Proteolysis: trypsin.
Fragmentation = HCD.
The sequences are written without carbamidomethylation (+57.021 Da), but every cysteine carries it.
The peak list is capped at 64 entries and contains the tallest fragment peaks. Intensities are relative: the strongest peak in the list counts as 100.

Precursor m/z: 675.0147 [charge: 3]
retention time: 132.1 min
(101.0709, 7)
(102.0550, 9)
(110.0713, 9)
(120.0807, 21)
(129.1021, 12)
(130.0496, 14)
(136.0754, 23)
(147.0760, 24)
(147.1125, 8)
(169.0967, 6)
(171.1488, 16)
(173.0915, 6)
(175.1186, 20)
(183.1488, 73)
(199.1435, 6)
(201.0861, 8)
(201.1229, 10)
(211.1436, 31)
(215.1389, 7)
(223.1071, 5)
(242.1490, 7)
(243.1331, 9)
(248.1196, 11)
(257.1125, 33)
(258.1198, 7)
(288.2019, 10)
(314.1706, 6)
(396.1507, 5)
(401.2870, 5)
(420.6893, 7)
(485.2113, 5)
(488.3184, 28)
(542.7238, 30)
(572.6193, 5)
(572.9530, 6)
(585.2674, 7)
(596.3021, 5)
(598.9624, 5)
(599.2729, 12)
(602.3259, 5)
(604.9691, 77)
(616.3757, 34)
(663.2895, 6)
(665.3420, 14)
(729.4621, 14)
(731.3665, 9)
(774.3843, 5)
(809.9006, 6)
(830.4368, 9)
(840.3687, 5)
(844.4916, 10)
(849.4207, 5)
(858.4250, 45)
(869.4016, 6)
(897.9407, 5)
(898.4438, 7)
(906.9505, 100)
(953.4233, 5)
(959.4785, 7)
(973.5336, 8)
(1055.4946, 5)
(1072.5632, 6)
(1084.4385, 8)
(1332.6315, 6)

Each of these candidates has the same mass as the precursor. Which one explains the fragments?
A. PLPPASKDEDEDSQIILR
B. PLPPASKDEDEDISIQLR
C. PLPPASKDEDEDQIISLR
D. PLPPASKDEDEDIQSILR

D, i.e. PLPPASKDEDEDIQSILR. Ion types: b and y; matched: 12 for A, 12 for B, 12 for C and 14 for D.

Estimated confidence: 99%
Ion assignments:
* 101.0709 = imm. Q
* 102.0550 = imm. E
* 169.0967 = PA internal
* 175.1186 = y1
* 183.1488 = a2
* 201.1229 = SI internal
* 211.1436 = b2
* 242.1490 = IQ internal
* 288.2019 = y2
* 401.2870 = y3
* 488.3184 = y4
* 572.6193 = y15 3+
* 572.9530 = y15 3+ M+1
* 596.3021 = PPASKD internal
* 604.9691 = y16 3+
* 616.3757 = y5
* 729.4621 = y6
* 774.3843 = y13 2+
* 809.9006 = y14 2+
* 844.4916 = y7
* 849.4207 = y15-H2O 2+
* 858.4250 = y15 2+
* 897.9407 = y16-H2O 2+
* 898.4438 = y16-NH3 2+
* 906.9505 = y16 2+
* 973.5336 = y8
* 1332.6315 = y11